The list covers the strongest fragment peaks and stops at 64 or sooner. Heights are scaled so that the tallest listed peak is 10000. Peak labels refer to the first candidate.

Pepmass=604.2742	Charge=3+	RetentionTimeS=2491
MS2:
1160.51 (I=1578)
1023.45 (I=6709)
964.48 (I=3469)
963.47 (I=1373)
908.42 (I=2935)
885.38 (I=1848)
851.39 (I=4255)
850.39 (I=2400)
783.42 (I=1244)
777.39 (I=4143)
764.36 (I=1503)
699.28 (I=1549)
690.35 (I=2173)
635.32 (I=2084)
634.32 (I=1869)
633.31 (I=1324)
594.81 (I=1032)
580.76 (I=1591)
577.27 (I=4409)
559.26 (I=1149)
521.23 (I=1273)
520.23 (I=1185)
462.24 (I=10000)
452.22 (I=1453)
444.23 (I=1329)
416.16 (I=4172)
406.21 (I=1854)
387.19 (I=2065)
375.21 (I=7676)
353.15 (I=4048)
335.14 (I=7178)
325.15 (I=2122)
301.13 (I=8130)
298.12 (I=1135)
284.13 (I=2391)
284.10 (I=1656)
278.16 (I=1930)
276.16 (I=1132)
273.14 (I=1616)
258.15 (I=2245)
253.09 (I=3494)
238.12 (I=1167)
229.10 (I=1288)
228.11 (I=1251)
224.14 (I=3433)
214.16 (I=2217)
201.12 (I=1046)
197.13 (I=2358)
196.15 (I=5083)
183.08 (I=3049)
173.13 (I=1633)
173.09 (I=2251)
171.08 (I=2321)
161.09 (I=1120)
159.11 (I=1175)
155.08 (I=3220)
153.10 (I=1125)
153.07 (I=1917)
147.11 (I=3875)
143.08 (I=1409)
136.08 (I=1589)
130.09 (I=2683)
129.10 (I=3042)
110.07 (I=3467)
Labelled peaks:
Imm-H	110.07
y1-H2O	129.10
y1-NH3	130.09
Imm-Y	136.08
y1	147.11
a2	173.09
b2-H2O	183.08
y2	278.16
b3-H2O	284.13
y3	375.21
int. YHD	416.16
y4-H2O	444.23
y4	462.24
y5-H2O	559.26
y5	577.27
y10++	580.76
y6	690.35
y7	777.39
b8-H2O	885.38
y8	908.42
y9	1023.45
y10	1160.51
Likeliest peptide: EATSVYHDMSIDSPMK
Confidence in the match: 99%
Other possibilities: none close
Chemical formula: C76H119N19O28S2
Error: +5.2 ppm
Intensity explained: 44%
Protein's organism: Homo sapiens

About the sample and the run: Source species: Homo sapiens. Protein cleavage by trypsin. Frag. method: HCD.